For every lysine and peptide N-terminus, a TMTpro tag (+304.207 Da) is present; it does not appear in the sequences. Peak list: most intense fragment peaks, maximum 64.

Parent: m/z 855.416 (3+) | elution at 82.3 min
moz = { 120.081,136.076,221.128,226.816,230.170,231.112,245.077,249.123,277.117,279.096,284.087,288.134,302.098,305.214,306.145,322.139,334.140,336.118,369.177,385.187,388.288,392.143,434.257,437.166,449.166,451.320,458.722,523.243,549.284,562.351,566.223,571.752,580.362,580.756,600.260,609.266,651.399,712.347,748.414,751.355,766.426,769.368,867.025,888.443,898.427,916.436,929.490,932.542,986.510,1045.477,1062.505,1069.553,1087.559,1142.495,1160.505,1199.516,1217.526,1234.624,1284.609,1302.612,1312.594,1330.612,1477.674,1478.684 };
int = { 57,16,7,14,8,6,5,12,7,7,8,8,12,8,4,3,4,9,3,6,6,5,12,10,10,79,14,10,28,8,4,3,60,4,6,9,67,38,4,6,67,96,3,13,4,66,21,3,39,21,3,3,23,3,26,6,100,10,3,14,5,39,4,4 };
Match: EDYGFEDGLFTGYDAEK
How sure: 0.99
Modified residues: only the fixed ones
Calculated mass: 2563.2252 Da
Intensity explained: 91%
Bonds covered: 16 of 16
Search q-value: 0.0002
Observed mass: 2563.226 Da
Assigned peaks:
451.320: y1 +K
580.362: y2 +E
651.399: y3 +A
766.426: y4 +D
929.490: y5 +Y
986.510: y6 +G
1087.559: y7 +T
1234.624: y8 +F
434.257: b1 +E
549.284: b2 +D
712.347: b3 +Y
769.368: b4 +G
916.436: b5 +F
1045.477: b6 +E
1160.505: b7 +D
1217.526: b8 +G
1330.612: b9 +L
1477.674: b10 +F
562.351: y2-H2O
748.414: y4-H2O
1069.553: y7-H2O
751.355: b4-H2O
1142.495: b7-H2O
1199.516: b8-H2O
1312.594: b9-H2O
888.443: a5
1302.612: a9
221.128: FT-CO internal
231.112: FT-H2O internal
245.077: ED internal
249.123: FT internal
277.117: FE internal
279.096: DY internal
284.087: EDG-H2O internal
288.134: FTG-H2O internal
302.098: EDG internal
306.145: FTG internal
322.139: TGY internal
334.140: GFE internal
336.118: DYG internal
392.143: FED internal
437.166: TGYD internal
449.166: GFED internal
120.081: imm. F
136.076: imm. Y
305.214: whole tag
1478.684: b10 isotope

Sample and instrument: Enzyme: trypsin. MS used: Orbitrap Fusion Lumos.